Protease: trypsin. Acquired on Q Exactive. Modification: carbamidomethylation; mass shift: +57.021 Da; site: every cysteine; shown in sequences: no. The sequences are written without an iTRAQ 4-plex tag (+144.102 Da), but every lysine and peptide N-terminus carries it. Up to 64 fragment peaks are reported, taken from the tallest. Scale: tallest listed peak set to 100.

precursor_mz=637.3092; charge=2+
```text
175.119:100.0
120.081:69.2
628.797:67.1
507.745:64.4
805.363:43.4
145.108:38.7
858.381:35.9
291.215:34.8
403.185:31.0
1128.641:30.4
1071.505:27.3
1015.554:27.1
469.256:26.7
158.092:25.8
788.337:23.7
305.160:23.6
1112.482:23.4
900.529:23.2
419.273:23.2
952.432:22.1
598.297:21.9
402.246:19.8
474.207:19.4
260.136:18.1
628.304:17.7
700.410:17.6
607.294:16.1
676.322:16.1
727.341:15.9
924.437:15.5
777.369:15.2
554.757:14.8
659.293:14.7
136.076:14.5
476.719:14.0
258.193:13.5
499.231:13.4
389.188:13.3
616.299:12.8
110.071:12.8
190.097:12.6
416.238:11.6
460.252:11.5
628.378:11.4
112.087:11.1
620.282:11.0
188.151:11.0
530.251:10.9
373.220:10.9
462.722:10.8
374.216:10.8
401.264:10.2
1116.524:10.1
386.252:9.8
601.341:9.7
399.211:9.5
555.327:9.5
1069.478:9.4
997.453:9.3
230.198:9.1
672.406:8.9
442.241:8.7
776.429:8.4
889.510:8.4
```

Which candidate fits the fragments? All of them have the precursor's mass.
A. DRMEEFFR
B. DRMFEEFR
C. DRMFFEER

Option A.

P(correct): 0.99
Ion assignments: 112.087 [immonium R-NH3] | 120.081 [immonium F] | 145.108 [cleaved tag] | 158.092 [y1-NH3] | 175.119 [y1] | 260.136 [b1] | 305.160 [y2-NH3] | 399.211 [b2-NH3] | 403.185 [b5++] | 416.238 [b2] | 469.256 [y3] | 476.719 [b6++] | 499.231 [y7-NH3++] | 507.745 [y7++] | 530.251 [b3-NH3] | 598.297 [y4] | 628.304 [prec-H2O++] | 628.797 [prec-NH3++] | 659.293 [b4-NH3] | 676.322 [b4] | 727.341 [y5] | 777.369 [a5] | 788.337 [b5-NH3] | 805.363 [b5] | 858.381 [y6] | 924.437 [a6] | 952.432 [b6] | 997.453 [y7-NH3]